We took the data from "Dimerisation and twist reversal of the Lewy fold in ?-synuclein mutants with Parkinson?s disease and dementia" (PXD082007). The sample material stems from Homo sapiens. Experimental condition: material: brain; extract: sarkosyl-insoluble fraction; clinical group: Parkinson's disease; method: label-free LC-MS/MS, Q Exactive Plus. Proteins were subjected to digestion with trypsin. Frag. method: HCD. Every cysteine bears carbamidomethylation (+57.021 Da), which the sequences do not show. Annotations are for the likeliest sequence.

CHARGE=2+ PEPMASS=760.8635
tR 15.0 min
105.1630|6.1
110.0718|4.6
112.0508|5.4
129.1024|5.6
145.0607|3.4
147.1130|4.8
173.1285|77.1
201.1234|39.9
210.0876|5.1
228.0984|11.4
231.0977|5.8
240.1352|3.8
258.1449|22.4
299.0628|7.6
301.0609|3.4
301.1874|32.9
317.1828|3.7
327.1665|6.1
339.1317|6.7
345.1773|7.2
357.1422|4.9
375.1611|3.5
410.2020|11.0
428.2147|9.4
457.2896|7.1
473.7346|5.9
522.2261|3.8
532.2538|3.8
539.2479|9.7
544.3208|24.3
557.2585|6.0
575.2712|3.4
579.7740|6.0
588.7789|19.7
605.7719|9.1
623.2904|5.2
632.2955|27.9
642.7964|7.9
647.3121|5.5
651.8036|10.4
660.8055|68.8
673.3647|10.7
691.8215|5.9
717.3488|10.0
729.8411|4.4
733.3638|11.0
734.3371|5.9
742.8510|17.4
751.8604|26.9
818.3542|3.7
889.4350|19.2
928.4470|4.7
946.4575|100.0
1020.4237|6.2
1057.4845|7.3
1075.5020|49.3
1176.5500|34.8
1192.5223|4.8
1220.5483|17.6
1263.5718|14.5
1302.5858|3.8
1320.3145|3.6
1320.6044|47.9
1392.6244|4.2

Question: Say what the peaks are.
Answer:
y9	946.4575
a2	173.1285
y13++	660.8055
y10	1075.5020
y13	1320.6044
b2	201.1234
y11	1176.5500
y3	301.1874
b7	632.2955
prec-H2O++	751.8604
y5	544.3208
b3	258.1449
y11++	588.7789
y8	889.4350
b12	1220.5483
y12	1263.5718
y6	673.3647
y13-H2O++	651.8036
y14++	717.3488
b5-H2O	428.2147
y10-H2O	1057.4845
b4	345.1773
y4	457.2896
b4-H2O	327.1665
y11-H2O++	579.7740
b6-H2O	557.2585
y9++	473.7346
TE internal	231.0977
y1-H2O	129.1024
y12-H2O++	623.2904
y1	147.1130
y9-H2O	928.4470
y13-H2O	1302.5858
b3-H2O	240.1352
a4	317.1828
GS internal	145.0607
b6	575.2712

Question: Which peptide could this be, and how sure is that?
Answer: SLGSTEGESESRPGK, 99%